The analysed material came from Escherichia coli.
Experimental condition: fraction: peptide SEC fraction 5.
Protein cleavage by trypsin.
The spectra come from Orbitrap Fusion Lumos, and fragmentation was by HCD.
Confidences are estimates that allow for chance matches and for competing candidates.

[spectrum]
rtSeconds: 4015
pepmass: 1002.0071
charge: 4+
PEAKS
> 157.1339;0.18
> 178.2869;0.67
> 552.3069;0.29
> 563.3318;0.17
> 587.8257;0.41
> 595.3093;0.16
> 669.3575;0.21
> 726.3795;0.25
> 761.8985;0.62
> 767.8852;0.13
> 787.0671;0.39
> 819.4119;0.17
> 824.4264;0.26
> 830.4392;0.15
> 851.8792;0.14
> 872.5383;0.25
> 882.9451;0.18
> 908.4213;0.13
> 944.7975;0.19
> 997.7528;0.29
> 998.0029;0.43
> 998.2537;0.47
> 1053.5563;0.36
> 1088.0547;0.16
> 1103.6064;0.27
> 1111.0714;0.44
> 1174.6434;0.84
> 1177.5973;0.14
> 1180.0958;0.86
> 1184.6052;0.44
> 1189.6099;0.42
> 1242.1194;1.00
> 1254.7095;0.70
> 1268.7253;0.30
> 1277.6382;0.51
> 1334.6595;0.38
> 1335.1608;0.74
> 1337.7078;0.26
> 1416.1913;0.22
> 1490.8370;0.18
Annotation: -
Best match: no confident match
Neutral mass: 4003.999 Da